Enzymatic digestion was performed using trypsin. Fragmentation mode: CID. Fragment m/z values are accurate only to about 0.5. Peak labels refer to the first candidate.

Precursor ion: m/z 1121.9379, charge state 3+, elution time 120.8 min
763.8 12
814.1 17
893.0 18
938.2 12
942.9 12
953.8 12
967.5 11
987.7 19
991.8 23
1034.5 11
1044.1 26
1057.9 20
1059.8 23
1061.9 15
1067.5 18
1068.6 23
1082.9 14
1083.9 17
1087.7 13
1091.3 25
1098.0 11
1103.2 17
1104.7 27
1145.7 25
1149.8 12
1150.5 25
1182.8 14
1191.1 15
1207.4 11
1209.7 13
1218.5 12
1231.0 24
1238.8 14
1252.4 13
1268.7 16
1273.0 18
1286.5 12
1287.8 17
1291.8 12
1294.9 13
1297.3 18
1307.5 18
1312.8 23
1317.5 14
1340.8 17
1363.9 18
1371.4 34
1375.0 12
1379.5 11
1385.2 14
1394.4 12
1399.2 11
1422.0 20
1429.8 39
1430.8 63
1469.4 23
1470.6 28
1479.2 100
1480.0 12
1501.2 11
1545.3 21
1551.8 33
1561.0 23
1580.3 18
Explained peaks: [(1059.8, "y19^2"), (1087.7, "y10-17"), (1104.7, "y10"), (1145.7, "y21^2"), (1231.0, "b22^2"), (1371.4, "b25-18^2"), (1429.8, "b26^2"), (1479.2, "b27^2"), (1551.8, "b28-18^2"), (1561.0, "y14 or b28^2")]
Candidates: {"RIC(cam)LAEAFLTADTILN(deam)TLQNISEGLVVYPK": "very weak, 20%", "RIC(cam)LAEAFLTADTILNTLQNISEGLVVYPK picked at isotope +1": "very weak, 15%", "RIC(cam)LAEAFLTADTILNTLQ(deam)NISEGLVVYPK": "very weak, 15%"}
Precursor neutral mass: 3362.792 Da